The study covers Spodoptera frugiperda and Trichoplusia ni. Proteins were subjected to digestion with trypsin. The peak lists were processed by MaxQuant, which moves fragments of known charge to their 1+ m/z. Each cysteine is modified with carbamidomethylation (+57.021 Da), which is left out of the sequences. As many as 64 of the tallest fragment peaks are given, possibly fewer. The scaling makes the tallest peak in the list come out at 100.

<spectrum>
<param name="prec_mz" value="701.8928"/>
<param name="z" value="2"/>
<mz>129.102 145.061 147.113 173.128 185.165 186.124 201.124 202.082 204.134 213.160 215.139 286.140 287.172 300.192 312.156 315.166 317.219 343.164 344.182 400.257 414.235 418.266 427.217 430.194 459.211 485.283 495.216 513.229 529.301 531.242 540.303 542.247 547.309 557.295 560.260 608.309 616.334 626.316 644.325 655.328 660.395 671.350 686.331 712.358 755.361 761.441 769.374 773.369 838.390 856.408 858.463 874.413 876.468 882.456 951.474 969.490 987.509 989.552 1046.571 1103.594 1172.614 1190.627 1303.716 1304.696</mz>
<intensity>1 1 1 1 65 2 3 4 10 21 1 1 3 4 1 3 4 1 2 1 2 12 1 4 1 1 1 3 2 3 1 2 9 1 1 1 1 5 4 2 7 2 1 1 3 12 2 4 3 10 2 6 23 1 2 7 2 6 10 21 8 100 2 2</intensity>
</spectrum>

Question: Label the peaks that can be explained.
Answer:
- 129.10: y1-H2O
- 145.06: internal-SG
- 147.11: y1
- 173.13: internal-IS-CO
- 185.17: a2
- 186.12: y2-H2O
- 201.12: internal-IS
- 202.08: internal-SGG
- 204.13: y2
- 213.16: b2
- 215.14: internal-TL
- 286.14: internal-GLD
- 300.19: b3
- 315.17: internal-ISGG
- 317.22: y3
- 343.16: internal-GGLD
- 344.18: internal-TLE
- 400.26: y4-H2O
- 414.24: b5
- 418.27: y4
- 459.21: internal-DTLE
- 529.30: y5-H2O
- 547.31: y5
- 660.40: y6
- 761.44: y7
- 858.46: y8-H2O
- 876.47: y8
- 989.55: y9
- 1046.57: y10
- 1103.59: y11
- 1172.61: y12-H2O
- 1190.63: y12
- 1303.72: y13

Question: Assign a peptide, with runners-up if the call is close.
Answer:
1) VISGGLDTLETIGK (99%)

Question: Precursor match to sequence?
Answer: Calculated m/z: 701.8930; error: -0.3 ppm.